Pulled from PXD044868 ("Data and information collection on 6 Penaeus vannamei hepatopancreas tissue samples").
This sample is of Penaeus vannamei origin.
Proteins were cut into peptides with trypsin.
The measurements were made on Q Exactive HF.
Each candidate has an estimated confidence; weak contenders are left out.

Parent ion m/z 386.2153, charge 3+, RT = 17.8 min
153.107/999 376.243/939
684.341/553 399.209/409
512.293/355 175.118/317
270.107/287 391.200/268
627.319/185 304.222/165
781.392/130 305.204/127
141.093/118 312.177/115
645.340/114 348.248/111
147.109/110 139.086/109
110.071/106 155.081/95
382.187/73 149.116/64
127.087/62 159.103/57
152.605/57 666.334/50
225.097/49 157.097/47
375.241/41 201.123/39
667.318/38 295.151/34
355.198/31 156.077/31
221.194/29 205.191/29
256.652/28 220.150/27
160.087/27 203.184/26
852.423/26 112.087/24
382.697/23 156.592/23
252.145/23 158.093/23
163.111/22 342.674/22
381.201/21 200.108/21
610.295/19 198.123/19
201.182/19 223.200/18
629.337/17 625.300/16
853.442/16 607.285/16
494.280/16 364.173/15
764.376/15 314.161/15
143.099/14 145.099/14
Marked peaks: [(175.118, "y_1"), (312.177, "y_2"), (156.592, "y_2²⁺"), (399.209, "y_3"), (200.108, "y_3²⁺"), (512.293, "y_4"), (256.652, "y_4²⁺"), (627.319, "y_5"), (314.161, "y_5²⁺"), (684.341, "y_6"), (342.674, "y_6²⁺"), (781.392, "y_7"), (391.200, "y_7²⁺"), (158.093, "y_1-NH3"), (295.151, "y_2-NH3"), (381.201, "y_3-H2O"), (494.280, "y_4-H2O"), (610.295, "y_5-NH3"), (666.334, "y_6-H2O"), (667.318, "y_6-NH3"), (127.087, "internal PG-CO"), (155.081, "internal PG"), (201.123, "internal LS"), (225.097, "internal SH"), (270.107, "internal PGD"), (607.285, "internal PGDLSH"), (110.071, "immonium H"), (112.087, "immonium R-NH3")]
Call: [+304.2054]-APGDLSHR (near certain)
Formula: C42[13C]7H81N16[15N]O15
Monoisotopic mass: 1155.6303 Da
Mass error: -5.4 ppm
Intensity explained: 48%
Cleavages seen: 7 of 7
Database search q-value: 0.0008
Order not fixed by the main ion series: none